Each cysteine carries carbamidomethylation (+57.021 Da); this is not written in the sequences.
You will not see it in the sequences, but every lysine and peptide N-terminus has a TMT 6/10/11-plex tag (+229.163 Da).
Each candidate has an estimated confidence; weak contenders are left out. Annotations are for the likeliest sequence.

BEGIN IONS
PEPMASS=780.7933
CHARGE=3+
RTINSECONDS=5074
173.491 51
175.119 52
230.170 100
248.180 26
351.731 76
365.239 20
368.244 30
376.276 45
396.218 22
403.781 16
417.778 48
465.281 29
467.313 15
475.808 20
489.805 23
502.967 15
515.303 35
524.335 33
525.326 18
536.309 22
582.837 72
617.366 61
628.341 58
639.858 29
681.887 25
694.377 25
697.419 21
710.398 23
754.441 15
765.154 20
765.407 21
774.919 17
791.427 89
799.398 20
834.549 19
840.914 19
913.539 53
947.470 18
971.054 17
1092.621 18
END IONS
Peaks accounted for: nothing assigned
Likeliest peptide: not identified
Precursor neutral mass: 2339.358 Da

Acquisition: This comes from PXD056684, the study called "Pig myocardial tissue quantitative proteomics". Organism of origin: Sus scrofa domesticus. Digestion was done with trypsin. How were the spectra acquired? On Orbitrap Fusion, using HCD.